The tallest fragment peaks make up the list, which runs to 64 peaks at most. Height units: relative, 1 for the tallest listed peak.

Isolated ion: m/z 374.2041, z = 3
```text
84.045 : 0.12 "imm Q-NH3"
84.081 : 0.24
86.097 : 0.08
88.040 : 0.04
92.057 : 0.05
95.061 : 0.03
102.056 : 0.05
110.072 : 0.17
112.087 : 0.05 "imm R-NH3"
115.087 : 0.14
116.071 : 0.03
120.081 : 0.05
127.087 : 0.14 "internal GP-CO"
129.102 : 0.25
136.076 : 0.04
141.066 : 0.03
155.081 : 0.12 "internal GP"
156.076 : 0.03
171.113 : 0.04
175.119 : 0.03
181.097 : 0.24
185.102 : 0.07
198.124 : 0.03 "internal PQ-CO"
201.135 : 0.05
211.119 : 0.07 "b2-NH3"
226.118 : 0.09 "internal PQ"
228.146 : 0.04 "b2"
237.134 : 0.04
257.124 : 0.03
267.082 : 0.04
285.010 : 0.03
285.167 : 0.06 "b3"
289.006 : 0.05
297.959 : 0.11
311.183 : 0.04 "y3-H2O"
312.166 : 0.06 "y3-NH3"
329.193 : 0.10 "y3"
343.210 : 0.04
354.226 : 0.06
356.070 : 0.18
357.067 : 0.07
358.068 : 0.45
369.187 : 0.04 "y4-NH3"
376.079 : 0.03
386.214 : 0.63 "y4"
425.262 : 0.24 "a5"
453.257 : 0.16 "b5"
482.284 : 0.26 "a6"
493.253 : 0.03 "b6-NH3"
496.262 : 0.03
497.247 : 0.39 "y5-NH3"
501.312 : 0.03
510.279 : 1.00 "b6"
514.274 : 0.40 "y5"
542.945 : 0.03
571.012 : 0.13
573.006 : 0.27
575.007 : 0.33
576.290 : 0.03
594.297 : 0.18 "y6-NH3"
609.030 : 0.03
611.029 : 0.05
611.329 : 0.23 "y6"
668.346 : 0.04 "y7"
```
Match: ARGPAGPQGPRG
Confidence: 99%
Modified residues: none | Elemental formula: C46H77N19O14 | Error: +0.7 ppm | Matched intensity: 55% | Species: Homo sapiens | Precursor neutral mass: 1119.590 Da

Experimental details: The sample was obtained from Homo sapiens. Sample conditions: material: tooth enamel (archaeological remains). No enzymatic digestion preceded the measurement of these peptides. Acquisition instrument: Q Exactive.